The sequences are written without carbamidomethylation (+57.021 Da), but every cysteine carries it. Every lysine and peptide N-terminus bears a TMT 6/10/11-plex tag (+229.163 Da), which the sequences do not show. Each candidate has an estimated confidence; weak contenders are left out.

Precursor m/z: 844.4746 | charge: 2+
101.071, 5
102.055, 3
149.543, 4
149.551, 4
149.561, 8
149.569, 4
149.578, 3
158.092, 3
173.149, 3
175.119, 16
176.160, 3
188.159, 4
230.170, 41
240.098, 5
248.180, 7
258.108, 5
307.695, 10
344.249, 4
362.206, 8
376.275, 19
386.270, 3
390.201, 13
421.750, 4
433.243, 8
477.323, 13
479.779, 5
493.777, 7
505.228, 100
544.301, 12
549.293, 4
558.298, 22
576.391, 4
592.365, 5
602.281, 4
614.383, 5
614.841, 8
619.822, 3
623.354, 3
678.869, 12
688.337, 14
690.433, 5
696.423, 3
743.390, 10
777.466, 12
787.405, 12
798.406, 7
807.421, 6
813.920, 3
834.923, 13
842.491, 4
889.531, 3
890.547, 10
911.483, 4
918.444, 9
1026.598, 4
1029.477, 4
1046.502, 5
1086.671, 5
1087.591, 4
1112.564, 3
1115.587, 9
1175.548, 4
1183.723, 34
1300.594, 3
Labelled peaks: 376.275 is y1 | 477.323 is y2 | 576.391 is y3 | 690.433 is y4 | 777.466 is y5 | 890.547 is y6 | 1086.671 is y8 | 1183.723 is y9 | 592.365 is y9^2 | 390.201 is b1 | 505.228 is b2 | 602.281 is b3 | 798.406 is b5 | 911.483 is b6 | 1112.564 is b8 | 362.206 is a1 | 230.170 is tag ion
Peptide call: CDPPVISNVTK
Confidence: confident
Lower-ranked matches: nothing close
Modifications: only the fixed ones
Formula: C68[13C]8H128N16[15N]2O22S
Explained intensity: 49%
Precursor neutral mass: 1686.935 Da
Order not fixed by the main ion series: P4-V5
Probable second peptide in the scan: RLDVEGSELQEQMVEQQQR, charge 3, m/z 844.43; its peaks: 175.119 is y1 | 614.383 is b3 | 688.337 is y5 | 787.405 is y6 | 842.491 is b5 | 918.444 is y7 | 1046.502 is y8 | 1115.587 is b8 | 1175.548 is y9

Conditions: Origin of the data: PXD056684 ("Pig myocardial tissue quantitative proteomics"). Organism: Sus scrofa domesticus. Sample conditions: strain: Large White; material: myocardial tissue. enzyme=trypsin. The spectra come from Orbitrap Fusion, and fragmentation was by HCD.